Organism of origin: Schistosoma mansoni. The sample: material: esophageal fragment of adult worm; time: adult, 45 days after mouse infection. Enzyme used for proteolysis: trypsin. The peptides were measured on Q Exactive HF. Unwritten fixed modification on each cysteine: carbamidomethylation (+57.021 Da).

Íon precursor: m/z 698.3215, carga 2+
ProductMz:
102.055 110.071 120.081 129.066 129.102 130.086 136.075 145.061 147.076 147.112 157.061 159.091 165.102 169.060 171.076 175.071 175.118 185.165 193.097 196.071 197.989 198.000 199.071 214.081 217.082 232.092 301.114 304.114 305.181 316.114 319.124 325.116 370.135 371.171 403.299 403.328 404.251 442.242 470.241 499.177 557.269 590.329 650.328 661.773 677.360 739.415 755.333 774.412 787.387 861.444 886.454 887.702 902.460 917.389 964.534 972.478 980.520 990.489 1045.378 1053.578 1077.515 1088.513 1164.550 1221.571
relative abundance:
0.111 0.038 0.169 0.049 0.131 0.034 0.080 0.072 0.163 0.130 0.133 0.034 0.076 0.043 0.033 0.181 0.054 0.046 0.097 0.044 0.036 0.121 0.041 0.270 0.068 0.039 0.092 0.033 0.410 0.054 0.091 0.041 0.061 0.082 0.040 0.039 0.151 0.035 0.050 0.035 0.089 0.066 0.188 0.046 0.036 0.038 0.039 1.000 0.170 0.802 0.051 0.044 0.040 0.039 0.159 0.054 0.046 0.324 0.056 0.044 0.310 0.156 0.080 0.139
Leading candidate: SSGSSESPSWVSAK
Conf.: very high, 99%
Other possibilities: n/a
Modified residues: none | Share of listed intensity explained: 69% | Bonds covered: 11 of 13 | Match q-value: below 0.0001 | Precursor neutral mass: 1394.628 Da
Explained peaks: 102.055 -> imm E | 129.102 -> y1-H2O | 130.086 -> y1-NH3 | 145.061 -> internal SG | 147.076 -> a2 | 147.112 -> y1 | 157.061 -> b2-H2O | 159.091 -> imm W | 175.071 -> b2 | 199.071 -> internal SE-H2O | 214.081 -> b3-H2O | 217.082 -> internal SE | 232.092 -> b3 | 301.114 -> b4-H2O | 304.114 -> internal SSE | 305.181 -> y3 | 319.124 -> b4 | 371.171 -> internal PSW | 404.251 -> y4 | 470.241 -> internal PSWV | 557.269 -> internal PSWVS | 590.329 -> y5 | 677.360 -> y6 | 774.412 -> y7 | 861.444 -> y8 | 972.478 -> y9-H2O | 990.489 -> y9 | 1077.515 -> y10 | 1164.550 -> y11 | 1221.571 -> y12